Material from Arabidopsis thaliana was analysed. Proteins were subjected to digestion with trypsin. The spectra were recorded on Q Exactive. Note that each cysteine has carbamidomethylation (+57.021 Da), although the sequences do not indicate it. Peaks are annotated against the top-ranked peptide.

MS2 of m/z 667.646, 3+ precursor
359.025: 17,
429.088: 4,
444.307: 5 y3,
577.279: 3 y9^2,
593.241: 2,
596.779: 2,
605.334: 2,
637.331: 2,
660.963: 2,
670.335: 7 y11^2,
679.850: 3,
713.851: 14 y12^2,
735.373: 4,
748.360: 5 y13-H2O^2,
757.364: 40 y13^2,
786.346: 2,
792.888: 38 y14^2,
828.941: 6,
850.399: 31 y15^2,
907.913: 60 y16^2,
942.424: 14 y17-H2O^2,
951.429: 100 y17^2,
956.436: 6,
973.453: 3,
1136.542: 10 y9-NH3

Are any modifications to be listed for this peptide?
No reportable modification.

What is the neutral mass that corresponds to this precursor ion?
M = (m/z − 1.00728) × 3 = 1999.916 Da.

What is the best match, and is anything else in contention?
- VSDDASSSVYTNSEDRLR (near certain)

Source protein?
UDP-glycosyltransferase 71B1 (UGT71B1, Q9LSY9), residues 44 to 61 (other genes whose proteins hold it: 2).